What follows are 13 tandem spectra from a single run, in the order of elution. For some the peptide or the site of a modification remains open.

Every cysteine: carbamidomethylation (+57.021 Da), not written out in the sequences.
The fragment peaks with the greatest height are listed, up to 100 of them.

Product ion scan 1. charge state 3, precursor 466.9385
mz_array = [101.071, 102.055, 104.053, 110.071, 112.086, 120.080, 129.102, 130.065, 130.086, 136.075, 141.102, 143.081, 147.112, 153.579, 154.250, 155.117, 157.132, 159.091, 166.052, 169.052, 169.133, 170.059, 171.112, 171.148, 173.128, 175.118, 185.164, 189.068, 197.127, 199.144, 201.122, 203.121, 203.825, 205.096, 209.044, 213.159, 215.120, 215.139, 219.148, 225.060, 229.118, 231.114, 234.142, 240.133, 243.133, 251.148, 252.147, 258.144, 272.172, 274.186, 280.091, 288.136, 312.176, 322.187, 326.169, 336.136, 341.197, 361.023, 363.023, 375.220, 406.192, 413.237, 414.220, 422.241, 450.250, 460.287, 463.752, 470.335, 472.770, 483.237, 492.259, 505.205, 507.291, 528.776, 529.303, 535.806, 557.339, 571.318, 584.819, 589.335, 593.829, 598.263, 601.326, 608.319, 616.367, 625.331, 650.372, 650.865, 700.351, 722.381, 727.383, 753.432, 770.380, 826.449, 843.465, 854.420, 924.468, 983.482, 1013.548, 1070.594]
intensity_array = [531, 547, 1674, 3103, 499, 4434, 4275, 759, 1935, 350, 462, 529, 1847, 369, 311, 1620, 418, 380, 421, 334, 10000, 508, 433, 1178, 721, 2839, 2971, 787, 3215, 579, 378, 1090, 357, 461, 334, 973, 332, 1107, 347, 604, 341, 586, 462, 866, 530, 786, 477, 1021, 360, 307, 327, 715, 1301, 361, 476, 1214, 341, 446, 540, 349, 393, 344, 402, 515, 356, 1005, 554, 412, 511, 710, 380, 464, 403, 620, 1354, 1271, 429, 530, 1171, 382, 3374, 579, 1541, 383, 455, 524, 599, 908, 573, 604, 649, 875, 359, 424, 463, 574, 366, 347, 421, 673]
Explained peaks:
y1 175.118
y7 843.465
y7++ 422.241
y8++ 472.770
y9++ 529.303
y10++ 593.829
y11++ 650.372
b2 213.159
y6-NH3 727.383
y7-NH3 826.449
y7-H2O++ 413.237
y10-H2O++ 584.819
a2 185.164
immonium E 102.055
immonium R-NH3 112.086
ID: VIELTVEVANRR
P(correct): 99%
Bond coverage: 6 of 11
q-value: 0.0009

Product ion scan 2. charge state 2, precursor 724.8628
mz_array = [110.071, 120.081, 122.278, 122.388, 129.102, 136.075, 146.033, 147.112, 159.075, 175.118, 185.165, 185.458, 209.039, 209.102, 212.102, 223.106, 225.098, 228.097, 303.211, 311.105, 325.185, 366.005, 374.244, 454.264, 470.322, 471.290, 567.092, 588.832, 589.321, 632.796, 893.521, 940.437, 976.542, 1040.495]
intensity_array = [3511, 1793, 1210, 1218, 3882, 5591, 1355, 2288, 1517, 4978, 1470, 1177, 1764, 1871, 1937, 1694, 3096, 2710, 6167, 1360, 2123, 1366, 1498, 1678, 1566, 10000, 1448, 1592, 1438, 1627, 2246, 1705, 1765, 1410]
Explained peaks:
y1 147.112
y4 471.290
y7 893.521
b2 159.075
y1-H2O 129.102
y4-NH3 454.264
b3-H2O 228.097
internal PNL 325.185
immonium F 120.081
immonium Y 136.075
ID: ASSYM[+15.9949]FFKPNLK
P(correct): 90%
Bond coverage: 4 of 11
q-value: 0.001

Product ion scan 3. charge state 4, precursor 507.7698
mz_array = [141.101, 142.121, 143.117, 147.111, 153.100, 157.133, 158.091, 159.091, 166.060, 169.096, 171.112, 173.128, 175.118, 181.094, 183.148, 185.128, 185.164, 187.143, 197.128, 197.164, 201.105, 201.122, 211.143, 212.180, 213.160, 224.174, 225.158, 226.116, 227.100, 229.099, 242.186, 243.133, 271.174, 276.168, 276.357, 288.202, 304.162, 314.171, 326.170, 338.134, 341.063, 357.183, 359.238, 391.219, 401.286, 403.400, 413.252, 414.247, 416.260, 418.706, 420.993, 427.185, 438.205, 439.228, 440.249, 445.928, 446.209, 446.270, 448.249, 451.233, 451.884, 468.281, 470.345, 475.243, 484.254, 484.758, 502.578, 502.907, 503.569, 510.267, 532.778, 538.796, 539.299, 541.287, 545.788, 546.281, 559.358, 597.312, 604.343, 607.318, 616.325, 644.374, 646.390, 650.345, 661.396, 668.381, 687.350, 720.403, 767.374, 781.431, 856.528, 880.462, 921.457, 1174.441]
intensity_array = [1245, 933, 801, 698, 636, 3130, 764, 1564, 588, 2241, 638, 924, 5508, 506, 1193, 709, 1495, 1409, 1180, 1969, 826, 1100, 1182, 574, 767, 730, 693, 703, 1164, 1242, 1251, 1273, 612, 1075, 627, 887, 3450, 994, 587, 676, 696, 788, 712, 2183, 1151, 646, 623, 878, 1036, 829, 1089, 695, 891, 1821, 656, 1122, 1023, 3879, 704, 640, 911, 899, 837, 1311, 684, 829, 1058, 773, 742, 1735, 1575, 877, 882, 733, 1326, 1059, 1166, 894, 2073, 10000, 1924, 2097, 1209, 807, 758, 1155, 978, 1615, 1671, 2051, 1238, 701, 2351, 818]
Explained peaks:
y1 175.118
y2 276.168
y3 439.228
y4 510.267
y5 607.318
y5++ 304.162
y6 720.403
b8 767.374
b9 880.462
b10++ 484.254
b11++ 532.778
y1-NH3 158.091
b10-H2O++ 475.243
b10++ M+1 484.758
ID: KHGNSSGVISPMILPAYTR
P(correct): 99%
Bond coverage: 10 of 18
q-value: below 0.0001

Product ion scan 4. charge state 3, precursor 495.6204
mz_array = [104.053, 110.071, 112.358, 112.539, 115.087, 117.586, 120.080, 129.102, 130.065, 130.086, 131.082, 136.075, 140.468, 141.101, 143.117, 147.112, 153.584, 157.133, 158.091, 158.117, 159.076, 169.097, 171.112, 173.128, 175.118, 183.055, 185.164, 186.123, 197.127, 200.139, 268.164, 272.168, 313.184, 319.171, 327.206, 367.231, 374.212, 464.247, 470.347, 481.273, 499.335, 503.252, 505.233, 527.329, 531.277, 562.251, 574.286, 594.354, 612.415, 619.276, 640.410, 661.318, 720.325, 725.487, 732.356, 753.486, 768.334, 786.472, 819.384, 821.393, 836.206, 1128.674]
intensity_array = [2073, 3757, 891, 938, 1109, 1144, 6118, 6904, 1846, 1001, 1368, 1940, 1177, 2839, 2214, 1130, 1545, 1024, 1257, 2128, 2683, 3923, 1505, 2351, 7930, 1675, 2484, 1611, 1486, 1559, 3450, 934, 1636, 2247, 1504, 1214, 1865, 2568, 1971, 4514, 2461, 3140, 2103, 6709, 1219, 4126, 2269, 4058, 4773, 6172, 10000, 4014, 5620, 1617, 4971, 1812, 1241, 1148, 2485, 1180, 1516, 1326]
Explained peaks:
y1 175.118
y3 374.212
y4 503.252
y5 574.286
y6 661.318
y7 732.356
b3 327.206
b5 527.329
b6 640.410
b7 753.486
y1-NH3 158.091
a6 612.415
ID: RLGSLIIASAEQAR
P(correct): 99%
Bond coverage: 9 of 13
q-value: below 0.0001

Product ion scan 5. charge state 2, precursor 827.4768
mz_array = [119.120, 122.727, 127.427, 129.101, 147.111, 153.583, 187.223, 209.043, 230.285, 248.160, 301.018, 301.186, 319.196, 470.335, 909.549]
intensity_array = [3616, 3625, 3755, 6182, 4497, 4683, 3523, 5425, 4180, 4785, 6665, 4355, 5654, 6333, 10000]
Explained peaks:
y1 147.111
y2 248.160
y3 319.196
b9 909.549
y1-H2O 129.101
y3-H2O 301.186
ID: GRVPLTVSVPSELATK
P(correct): 90%
Bond coverage: 4 of 15
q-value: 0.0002

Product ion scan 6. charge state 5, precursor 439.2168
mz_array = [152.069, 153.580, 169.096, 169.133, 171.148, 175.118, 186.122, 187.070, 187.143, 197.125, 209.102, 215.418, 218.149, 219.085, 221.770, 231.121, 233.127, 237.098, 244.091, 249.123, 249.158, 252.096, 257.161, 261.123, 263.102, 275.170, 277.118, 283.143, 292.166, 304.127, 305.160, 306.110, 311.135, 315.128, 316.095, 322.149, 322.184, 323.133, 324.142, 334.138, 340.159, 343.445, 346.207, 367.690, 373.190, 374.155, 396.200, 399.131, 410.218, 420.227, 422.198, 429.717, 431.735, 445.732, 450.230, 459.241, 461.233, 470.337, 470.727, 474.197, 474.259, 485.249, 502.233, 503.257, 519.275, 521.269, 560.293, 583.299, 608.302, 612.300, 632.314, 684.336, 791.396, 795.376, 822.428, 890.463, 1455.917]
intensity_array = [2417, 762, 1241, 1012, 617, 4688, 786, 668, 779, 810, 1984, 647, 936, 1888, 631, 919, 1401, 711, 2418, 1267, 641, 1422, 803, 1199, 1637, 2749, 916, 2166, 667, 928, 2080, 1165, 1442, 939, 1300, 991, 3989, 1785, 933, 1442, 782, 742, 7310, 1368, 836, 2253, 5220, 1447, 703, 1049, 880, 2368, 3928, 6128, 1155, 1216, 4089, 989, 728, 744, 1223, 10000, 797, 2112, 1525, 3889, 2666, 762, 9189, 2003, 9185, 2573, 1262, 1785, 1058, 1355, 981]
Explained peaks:
y2 218.149
y3 275.170
y4 346.207
y5 461.233
y5++ 231.121
y6 608.302
y8 822.428
b4 474.259
b6++ 367.690
b7 791.396
b7++ 396.200
b8 890.463
b8++ 445.732
b9++ 519.275
b11++ 612.300
y3-H2O 257.161
internal DAG 244.091
internal GM[+15.9949]T 306.110
internal DAGA 315.128
internal FEG 334.138
ID: KHHAPYGVFEGM[+15.9949]TIFDAGAK
P(correct): 99%
Bond coverage: 12 of 19
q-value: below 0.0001
Another precursor seems to contribute: KGTYAYFYFR (3+, m/z 439.22): y1 175.118, b2 186.122, y2 322.184, b4 450.230, y3 485.249, b5 521.269, y4 632.314, b6 684.336, y5 795.376

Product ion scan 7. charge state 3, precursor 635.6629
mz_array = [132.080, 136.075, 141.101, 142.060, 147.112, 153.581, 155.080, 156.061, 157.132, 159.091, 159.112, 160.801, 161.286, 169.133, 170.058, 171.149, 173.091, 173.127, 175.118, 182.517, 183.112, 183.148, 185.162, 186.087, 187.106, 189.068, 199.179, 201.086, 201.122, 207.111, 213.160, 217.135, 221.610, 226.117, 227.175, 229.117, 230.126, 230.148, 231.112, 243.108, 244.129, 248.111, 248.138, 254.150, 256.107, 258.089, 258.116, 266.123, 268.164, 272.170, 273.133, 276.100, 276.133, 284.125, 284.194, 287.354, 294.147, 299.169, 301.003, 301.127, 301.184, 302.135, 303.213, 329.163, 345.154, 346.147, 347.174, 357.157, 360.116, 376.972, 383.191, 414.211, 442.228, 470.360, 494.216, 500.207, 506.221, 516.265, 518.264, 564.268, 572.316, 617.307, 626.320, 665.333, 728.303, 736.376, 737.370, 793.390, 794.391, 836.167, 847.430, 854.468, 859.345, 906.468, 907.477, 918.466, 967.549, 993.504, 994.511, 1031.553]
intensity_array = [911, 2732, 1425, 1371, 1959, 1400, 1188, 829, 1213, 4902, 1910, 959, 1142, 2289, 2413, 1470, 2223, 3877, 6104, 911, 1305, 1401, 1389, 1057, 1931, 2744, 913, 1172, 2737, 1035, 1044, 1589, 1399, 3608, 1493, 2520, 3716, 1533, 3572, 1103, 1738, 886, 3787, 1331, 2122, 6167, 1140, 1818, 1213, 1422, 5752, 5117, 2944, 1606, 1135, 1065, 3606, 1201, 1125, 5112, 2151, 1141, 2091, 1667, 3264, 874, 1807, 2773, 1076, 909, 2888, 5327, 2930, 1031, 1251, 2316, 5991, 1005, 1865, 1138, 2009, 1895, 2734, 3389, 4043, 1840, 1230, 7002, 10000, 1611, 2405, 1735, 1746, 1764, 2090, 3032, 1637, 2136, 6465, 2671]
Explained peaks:
y1 147.112
y2 294.147
y4 506.221
y7 847.430
y8 918.466
y9 1031.553
b2 189.068
b3 276.100
y2-CH4SO 230.148
y4-CH4SO 442.228
y8-CH4SO 854.468
y9-CH4SO 967.549
b3-H2O 258.089
b4-H2O 357.157
ID: MGSVVEATVLANVKPDM[+15.9949]K
P(correct): 90%
Bond coverage: 8 of 17
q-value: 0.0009
Another precursor seems to contribute: QFSIGAFGTAGGR (2+, m/z 634.82): y1 175.118, b2 276.133, y6 518.264, y7 665.333, y9 793.390, y10 906.468, y11 993.504

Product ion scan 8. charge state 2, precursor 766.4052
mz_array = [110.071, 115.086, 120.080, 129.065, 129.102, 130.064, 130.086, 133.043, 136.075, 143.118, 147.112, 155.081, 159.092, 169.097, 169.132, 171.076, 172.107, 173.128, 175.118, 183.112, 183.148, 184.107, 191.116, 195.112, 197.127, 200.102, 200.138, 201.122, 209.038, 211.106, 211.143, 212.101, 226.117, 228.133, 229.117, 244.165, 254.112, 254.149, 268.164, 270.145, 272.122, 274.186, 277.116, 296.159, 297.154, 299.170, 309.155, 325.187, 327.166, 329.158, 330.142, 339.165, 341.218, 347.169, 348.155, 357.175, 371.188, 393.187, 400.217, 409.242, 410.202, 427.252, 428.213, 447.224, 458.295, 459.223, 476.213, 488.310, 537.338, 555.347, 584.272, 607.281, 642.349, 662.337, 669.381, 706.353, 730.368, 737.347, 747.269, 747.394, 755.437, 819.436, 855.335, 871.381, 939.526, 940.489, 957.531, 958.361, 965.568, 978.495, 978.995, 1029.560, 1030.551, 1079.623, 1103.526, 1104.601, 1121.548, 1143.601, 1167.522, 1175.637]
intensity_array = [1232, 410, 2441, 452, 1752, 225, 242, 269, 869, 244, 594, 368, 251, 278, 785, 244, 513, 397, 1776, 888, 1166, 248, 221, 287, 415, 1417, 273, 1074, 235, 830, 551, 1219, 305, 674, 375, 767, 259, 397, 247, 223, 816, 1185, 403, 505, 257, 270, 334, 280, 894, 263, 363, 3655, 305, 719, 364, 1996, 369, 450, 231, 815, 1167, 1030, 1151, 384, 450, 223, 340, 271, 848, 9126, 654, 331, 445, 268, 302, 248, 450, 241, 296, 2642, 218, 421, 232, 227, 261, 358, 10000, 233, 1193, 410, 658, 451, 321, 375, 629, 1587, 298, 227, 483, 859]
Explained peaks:
y1 175.118
y3 393.187
y5 607.281
y6 706.353
y7 819.436
y9 1029.560
y10 1143.601
y6-CH4SO 642.349
y7-CH4SO 755.437
y9-CH4SO 965.568
b2-H2O 171.076
b3-H2O 272.122
b4-H2O 371.188
ID: TSTVNPLLVVDAM[+15.9949]R
P(correct): 90%
Bond coverage: 7 of 13
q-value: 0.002

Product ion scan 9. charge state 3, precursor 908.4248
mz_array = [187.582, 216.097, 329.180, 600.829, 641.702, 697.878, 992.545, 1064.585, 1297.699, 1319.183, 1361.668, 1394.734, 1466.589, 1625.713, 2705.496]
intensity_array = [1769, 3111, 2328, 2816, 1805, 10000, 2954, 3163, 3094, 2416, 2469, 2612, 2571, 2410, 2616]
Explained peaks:
b2 216.097
b3 329.180
ID: TNLPDFGTVTVHYM[+15.9949]PDQECLELK
P(correct): 60%
Close rivals: IKDCDGMYMVDPPHATGALVAAAYR with an M+1 precursor (prob. 5%)
The fragments do not clearly separate these candidates.

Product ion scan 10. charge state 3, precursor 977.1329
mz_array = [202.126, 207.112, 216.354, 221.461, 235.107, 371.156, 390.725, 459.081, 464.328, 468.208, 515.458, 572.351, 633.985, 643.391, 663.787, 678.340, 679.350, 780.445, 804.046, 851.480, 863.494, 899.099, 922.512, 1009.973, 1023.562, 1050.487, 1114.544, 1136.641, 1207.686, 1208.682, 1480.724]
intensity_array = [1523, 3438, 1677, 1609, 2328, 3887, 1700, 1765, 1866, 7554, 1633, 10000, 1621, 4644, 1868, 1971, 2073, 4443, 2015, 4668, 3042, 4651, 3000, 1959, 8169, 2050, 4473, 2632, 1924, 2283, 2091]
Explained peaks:
y5 572.351
y6 643.391
y7 780.445
y7++ 390.725
y8 851.480
y9 922.512
y10 1023.562
y11 1136.641
y12 1207.686
y20++ 1114.544
y25+++ 899.099
b2 235.107
a2 207.112
internal PASD 371.156
internal PPASD 468.208
y12 M+1 1208.682
ID: AYPPASDPIYDDCWAALTAAHAPATKR
P(correct): 90%
Bond coverage: 10 of 26
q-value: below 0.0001

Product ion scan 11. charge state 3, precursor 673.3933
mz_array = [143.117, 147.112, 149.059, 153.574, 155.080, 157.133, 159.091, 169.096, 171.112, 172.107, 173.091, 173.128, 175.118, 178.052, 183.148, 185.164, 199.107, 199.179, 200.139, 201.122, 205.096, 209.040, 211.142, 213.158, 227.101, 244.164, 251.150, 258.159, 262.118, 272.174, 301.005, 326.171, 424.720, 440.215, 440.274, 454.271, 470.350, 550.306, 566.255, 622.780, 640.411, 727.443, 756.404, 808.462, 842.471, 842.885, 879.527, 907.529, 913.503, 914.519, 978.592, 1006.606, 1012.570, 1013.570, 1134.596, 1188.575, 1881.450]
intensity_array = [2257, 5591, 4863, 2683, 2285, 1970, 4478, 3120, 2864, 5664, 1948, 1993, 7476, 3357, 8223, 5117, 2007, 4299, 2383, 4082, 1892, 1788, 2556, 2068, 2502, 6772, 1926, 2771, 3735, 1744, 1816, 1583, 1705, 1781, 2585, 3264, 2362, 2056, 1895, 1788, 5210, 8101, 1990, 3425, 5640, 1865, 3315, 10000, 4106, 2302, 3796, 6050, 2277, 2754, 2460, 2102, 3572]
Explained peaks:
y1 175.118
y6 640.411
y7 727.443
y8 842.471
y9 913.503
y10 1012.570
b8 808.462
b9 907.529
b9++ 454.271
b10 1006.606
a2 173.091
y10 M+1 1013.570
ID: AEALRPLGVVVADSPALALR
P(correct): 90%
Bond coverage: 8 of 19
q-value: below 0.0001

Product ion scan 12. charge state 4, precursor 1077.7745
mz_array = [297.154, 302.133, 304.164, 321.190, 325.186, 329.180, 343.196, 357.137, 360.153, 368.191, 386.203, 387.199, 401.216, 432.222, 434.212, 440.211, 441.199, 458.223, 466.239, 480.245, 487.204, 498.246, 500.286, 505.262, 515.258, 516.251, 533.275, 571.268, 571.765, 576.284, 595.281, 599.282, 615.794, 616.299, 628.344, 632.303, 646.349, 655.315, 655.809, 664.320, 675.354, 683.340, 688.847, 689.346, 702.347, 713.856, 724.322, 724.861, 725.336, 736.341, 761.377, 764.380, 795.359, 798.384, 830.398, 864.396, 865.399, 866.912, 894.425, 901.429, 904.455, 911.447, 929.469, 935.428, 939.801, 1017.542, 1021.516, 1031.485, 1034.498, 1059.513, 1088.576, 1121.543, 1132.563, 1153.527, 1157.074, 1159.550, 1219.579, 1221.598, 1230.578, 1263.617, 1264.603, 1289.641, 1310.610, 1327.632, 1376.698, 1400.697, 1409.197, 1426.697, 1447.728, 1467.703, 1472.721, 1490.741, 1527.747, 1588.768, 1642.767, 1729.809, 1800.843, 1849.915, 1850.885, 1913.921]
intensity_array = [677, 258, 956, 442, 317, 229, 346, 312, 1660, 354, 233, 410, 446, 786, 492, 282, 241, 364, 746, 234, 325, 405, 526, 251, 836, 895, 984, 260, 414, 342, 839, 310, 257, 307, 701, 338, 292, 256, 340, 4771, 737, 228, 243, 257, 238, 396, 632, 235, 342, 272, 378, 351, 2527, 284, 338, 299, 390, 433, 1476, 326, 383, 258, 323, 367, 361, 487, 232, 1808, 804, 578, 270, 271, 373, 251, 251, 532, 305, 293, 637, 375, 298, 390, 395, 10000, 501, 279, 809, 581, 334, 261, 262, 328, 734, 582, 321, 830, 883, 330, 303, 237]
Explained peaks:
y3 466.239
y4 595.281
y5 724.322
y6 795.359
y7 894.425
y8 1031.485
y8++ 516.251
y9 1159.550
y10 1230.578
y10++ 615.794
y11 1327.632
y11++ 664.320
y12 1426.697
y12++ 713.856
y13 1527.747
y13++ 764.380
y14 1642.767
y15 1729.809
y15++ 865.399
y16 1800.843
y17 1913.921
y20++ 1121.543
y21++ 1157.074
y23++ 1289.641
y26++ 1409.197
y26+++ 939.801
y29+++ 1059.513
y34+++ 1221.598
b3 304.164
b4 432.222
b5 533.275
b6 646.349
b7 761.377
b11 1132.563
b13 1376.698
b15 1588.768
y9-H2O++ 571.268
y9-NH3++ 571.765
y11-NH3 1310.610
y11-H2O++ 655.315
y11-NH3++ 655.809
y26-NH3++ 1400.697
b5-H2O 515.258
b6-H2O 628.344
b8-H2O 830.398
b9-H2O 929.469
b18-NH3 1850.885
internal PAQ 297.154
internal DSV 302.133
internal QTI-H2O 325.186
internal VQT 329.180
internal QTI 343.196
internal PFD 360.153
internal GVQT 386.203
internal PAQH 434.212
internal QTID 458.223
internal PAAHQA 576.284
internal PFDPAA 599.282
y10++ M+1 616.299
ID: FGVQTIDSVGQPFDPAAHQAVTQIASDTVPAQHVAEEYQR
P(correct): 99%
Bond coverage: 27 of 39
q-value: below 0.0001

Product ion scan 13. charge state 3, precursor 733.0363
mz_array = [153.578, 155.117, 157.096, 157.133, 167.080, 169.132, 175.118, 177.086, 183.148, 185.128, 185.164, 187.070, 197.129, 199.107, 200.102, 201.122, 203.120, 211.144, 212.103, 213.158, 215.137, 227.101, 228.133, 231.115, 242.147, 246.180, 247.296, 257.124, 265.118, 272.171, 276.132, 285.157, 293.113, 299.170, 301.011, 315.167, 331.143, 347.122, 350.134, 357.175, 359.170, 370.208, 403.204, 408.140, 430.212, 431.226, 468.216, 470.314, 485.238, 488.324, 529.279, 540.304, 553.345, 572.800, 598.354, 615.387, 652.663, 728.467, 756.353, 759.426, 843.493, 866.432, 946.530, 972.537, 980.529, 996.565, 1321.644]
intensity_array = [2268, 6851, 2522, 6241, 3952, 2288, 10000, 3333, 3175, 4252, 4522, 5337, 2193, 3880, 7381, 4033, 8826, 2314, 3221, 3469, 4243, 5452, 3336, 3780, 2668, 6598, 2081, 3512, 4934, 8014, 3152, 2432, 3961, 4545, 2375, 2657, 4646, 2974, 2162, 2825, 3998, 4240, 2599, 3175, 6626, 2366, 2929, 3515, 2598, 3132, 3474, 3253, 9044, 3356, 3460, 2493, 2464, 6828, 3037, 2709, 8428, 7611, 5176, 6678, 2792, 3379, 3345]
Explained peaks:
y1 175.118
b2 185.128
b4 370.208
b6 540.304
b13 1321.644
y4-H2O 485.238
y7-NH3++ 430.212
a2 157.133
ID: LAQGIGM[+15.9949]SVVAYDPYLAQER
P(correct): 90%
Bond coverage: 5 of 19
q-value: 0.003

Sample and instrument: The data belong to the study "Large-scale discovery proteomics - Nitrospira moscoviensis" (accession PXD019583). The sample material stems from Nitrospira moscoviensis. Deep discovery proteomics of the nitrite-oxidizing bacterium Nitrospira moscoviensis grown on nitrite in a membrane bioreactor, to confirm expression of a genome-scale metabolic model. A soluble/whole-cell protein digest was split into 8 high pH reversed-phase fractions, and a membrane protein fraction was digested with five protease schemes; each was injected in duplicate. Experimental condition: run type: fraction series; strain: M-1; genome: NZ_CP011801.1; material: cells; medium: NOB mineral salts medium with nitrite; setting: membrane bioreactor, steady state; extract: soluble protein fraction, high pH reversed-phase fractionated; fraction: high pH fraction 6. The digest was prepared with trypsin. Instrument: Q Exactive.